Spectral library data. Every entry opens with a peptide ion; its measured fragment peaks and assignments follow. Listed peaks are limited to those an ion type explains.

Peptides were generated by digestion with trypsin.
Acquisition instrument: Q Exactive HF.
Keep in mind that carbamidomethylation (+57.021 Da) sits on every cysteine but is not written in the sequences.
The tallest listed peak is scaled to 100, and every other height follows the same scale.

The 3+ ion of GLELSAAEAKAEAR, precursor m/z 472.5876
{143.118, 100} <a2+>
{171.112, 45} <b2+>
{173.128, 4} <internal LS-CO>
{175.119, 26} <y1+>
{201.123, 4} <internal LS>
{246.155, 24} <y2+>
{423.227, 21} <y8++>
{446.234, 15} <y4+>
{458.745, 9} <y9++>
{502.261, 50} <y10++>
{558.802, 11} <y11++>
{574.329, 46} <y5+>
{614.319, 4} <y12-H2O++>
{623.323, 16} <y12++>
{645.368, 23} <y6+>
{774.406, 17} <y7+>
{845.442, 15} <y8+>
{1003.511, 9} <y10+>
ID confidence: very high